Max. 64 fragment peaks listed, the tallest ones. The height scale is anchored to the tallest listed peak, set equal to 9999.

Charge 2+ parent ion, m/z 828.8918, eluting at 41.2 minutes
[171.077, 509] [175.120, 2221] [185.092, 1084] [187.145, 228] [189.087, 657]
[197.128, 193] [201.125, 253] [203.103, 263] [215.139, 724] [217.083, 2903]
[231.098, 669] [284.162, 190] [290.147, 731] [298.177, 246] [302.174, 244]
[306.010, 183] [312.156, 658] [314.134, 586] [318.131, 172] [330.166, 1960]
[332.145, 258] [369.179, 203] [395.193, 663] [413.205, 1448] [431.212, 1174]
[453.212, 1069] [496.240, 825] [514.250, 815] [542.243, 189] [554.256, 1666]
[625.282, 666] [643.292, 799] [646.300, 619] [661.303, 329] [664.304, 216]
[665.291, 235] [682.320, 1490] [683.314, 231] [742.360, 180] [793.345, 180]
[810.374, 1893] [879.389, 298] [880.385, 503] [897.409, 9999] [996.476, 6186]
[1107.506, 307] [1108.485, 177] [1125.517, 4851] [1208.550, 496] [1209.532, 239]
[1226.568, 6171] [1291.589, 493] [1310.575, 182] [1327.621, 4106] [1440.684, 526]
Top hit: TDLTTEVSQQTYDR
Posterior probability: 99%
Chemical formula: C68H109N19O29
Precursor mass error: +3.1 ppm
Cleavages seen: 12 of 13
Organism: Brucella abortus
Measured neutral mass: 1655.769 Da
What each peak is: 175.120 [y1], 290.147 [y2], 453.212 [y3], 554.256 [y4], 682.320 [y5], 810.374 [y6], 897.409 [y7], 996.476 [y8], 1125.517 [y9], 1226.568 [y10], 1327.621 [y11], 664.304 [y11^2+], 1440.684 [y12], 217.083 [b2], 330.166 [b3], 431.212 [b4], 661.303 [b6], 665.291 [y5-17], 793.345 [y6-17], 879.389 [y7-18], 880.385 [y7-17], 1107.506 [y9-18], 1108.485 [y9-17], 1208.550 [y10-18], 1209.532 [y10-17], 1310.575 [y11-17], 312.156 [b3-18], 413.205 [b4-18], 514.250 [b5-18], 643.292 [b6-18], 742.360 [b7-18], 189.087 [a2], 302.174 [a3], 185.092 [int(TT-18)], 187.145 [int(LT-28)], 197.128 [int(LT-18)], 203.103 [int(TT)], 215.139 [int(LT)], 231.098 [int(TE)], 314.134 [int(TTE-18)], 332.145 [int(TTE)]

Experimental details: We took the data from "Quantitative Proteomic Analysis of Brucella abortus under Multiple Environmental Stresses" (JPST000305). The analysed material came from Brucella abortus. Sample details: strain: 104-M; material: cells. The proteins were cleaved with trypsin. Instrument = Q Exactive.